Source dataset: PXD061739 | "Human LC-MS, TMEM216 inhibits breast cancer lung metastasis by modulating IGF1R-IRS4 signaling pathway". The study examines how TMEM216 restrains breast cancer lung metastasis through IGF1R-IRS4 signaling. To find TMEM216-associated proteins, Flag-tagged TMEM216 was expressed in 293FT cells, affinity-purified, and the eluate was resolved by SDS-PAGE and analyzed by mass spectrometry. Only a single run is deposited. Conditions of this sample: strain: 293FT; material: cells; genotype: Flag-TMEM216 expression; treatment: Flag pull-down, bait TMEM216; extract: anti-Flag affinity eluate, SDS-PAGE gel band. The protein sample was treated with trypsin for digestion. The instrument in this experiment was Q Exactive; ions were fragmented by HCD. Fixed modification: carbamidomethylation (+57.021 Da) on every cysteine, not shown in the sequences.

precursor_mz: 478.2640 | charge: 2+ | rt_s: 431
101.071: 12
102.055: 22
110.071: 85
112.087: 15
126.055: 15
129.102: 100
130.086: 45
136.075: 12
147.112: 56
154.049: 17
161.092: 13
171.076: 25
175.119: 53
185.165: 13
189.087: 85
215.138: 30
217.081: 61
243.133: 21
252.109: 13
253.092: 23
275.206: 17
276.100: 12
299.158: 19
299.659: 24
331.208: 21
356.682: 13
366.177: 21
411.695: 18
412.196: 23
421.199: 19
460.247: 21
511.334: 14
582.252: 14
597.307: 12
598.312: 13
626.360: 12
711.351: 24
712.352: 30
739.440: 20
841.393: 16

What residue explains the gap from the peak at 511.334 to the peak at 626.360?
The step is 115.026; aspartate (D) has residue mass 115.027 and matches it.

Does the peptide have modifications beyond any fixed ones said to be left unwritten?
No, none.

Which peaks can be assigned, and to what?
y1 147.112
y2 275.206
y4 511.334
y5 626.360
y6 739.440
b2 217.081
b5 582.252
y1-H2O 129.102
y1-NH3 130.086
a2 189.087
internal IDH 366.177
E immonium 102.055
H immonium 110.071

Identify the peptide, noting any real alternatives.
SEIDHVKK (0.99)

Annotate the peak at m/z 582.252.
Ion b5 is the peak at m/z 582.252: the first 5 residues (SEIDH), charge 1+.

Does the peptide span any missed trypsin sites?
It contains 1, located after K7.

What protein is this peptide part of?
Keratin, type II cytoskeletal 6A (KRT6A, P02538), residues 393 to 400; the same sequence is also encoded elsewhere (other genes: 2).